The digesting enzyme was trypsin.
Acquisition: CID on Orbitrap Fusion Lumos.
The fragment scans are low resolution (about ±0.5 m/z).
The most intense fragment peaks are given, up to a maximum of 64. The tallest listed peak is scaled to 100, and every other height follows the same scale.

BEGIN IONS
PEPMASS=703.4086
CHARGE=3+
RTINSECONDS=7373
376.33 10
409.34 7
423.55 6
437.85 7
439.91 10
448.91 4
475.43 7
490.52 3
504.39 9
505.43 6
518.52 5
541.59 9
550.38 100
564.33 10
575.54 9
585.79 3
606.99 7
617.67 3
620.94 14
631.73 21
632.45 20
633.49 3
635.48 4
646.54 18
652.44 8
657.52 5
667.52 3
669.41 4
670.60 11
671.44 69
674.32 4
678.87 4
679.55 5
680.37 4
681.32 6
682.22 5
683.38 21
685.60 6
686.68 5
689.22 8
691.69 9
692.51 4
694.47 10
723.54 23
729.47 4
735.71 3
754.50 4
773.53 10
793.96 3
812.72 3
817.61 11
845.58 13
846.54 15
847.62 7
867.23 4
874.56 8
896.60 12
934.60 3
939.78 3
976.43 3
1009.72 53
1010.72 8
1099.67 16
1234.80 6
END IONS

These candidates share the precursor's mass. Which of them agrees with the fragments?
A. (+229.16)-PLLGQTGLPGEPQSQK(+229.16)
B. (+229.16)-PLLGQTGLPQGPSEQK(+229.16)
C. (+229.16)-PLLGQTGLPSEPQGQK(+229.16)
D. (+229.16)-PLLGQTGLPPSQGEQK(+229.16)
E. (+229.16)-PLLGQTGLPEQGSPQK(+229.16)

B, which is (+229.16)-PLLGQTGLPQGPSEQK(+229.16). Compare the matched b and y ions: 10 for A, 16 for B, 11 for C, 12 for D and 10 for E.

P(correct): 99%
Marked peaks: y1 376.33 | y5²⁺ 409.34 | y6²⁺ 437.85 | y2 504.39 | y8-H2O²⁺ 541.59 | y8²⁺ 550.38 | y9²⁺ 606.99 | y10²⁺ 635.48 | b11²⁺ 646.54 | b13-H2O²⁺ 729.47 | b14-H2O²⁺ 793.96 | y5 817.61 | y6 874.56 | b7 896.60 | b8 1009.72 | b8 M+1 1010.72 | y8 1099.67 | b10 1234.80